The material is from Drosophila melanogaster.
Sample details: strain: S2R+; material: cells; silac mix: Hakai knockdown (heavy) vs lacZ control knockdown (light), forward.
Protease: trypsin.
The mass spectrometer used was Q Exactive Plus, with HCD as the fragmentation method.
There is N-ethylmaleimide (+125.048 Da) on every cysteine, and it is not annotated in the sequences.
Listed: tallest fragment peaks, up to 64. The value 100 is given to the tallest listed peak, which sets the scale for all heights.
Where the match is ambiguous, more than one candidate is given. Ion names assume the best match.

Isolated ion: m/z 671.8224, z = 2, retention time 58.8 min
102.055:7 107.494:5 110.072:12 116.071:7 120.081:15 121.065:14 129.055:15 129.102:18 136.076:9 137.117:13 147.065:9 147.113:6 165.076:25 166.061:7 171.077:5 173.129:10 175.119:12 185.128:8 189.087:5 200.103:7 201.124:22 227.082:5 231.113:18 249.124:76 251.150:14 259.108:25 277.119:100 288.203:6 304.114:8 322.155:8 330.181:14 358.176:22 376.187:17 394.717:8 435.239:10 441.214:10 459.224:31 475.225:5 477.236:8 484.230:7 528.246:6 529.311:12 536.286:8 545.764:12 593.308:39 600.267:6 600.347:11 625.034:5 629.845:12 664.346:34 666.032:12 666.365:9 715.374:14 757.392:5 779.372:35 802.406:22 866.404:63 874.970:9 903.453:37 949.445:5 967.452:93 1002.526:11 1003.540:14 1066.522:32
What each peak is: y1 +R 175.119; y2 +M[+15.9949] 322.155; y3 +I 435.239; y4 +T 536.286; y5 +G 593.308; y6 +A 664.346; y7 +D 779.372; y8 +S 866.404; y9 +T 967.452; y9^2 484.230; y10 +V 1066.522; b2 +Q[+0.9840]F 277.119; b3 +V 376.187; b4 +T 477.236; y5-64 529.311; y6-64 600.347; y7-64 715.374; y8-64 802.406; y9-64 903.453; y9-18 949.445; y9-18^2 475.225; y10-64 1002.526; b2-18 259.108; b3-18 358.176; b4-18 459.224; a1 102.055; a2 249.124; int TS-18 171.077; int VT-28 173.129; int TS 189.087; int VT 201.124; int TSD 304.114; imm. F 120.081
Suggested sequence: Q[+0.9840]FVTSDAGTIM[+15.9949]R
Confidence in the match: secure
Next best: n/a
PTMs: deamidation on Q1 and oxidation on M11
Molecular formula: C56H91N15O21S
Mass error: +5.0 ppm
Matched intensity: 72%
Bond coverage: 10 of 11
Precursor neutral mass: 1341.630 Da
Residues the ladder does not order: Q1-F2